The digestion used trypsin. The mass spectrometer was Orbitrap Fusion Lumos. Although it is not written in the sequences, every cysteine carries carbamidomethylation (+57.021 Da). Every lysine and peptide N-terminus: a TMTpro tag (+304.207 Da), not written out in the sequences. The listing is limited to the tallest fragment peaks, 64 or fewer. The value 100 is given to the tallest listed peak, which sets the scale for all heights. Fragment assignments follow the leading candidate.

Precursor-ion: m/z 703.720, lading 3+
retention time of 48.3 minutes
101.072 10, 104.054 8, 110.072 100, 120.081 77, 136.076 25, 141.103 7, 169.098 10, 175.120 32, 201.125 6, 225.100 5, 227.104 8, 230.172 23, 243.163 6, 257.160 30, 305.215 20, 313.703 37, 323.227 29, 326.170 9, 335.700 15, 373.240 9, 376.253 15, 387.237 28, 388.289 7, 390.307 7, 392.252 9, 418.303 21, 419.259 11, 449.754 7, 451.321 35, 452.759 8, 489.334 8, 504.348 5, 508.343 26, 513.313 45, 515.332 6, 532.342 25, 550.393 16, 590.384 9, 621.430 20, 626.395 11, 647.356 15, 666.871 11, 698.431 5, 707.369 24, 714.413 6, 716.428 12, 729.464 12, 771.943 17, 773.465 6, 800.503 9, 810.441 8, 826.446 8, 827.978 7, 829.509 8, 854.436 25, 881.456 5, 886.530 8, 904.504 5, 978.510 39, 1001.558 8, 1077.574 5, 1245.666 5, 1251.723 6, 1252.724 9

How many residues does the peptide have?
The peptide has 15 residues.

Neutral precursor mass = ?
Evaluating 3 × (m/z − 1.00728) gives 2108.138 Da.

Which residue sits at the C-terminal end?
Arginine, symbol R.

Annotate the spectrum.
175.120 is y1 +R; 647.356 is y5; 881.456 is y7 +AY; 978.510 is y8 +P; 1077.574 is y9 +V; 376.253 is b1 +A; 513.313 is b2 +H; 257.160 is b2²⁺; 626.395 is b3 +L; 313.703 is b3²⁺; 773.465 is b4 +F; 387.237 is b4²⁺; 904.504 is b5 +M; 452.759 is b5²⁺; 141.103 is PA-CO internal; 169.098 is PA internal; 227.104 is PE internal; 326.170 is PEV internal; 101.072 is immonium Q; 104.054 is immonium M; 110.072 is immonium H; 120.081 is immonium F; 136.076 is immonium Y; 305.215 is intact tag

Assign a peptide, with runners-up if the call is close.
AHLFMQVPAYPEVFR
P(correct): 0.99
Probable second peptide in the scan: NLPSLGDNEMLIGK (3+), giving 451.321 is y1; 508.343 is y2; 532.342 is b2; 621.430 is y3; 716.428 is b4; 829.509 is b5; 886.530 is b6; 1001.558 is b7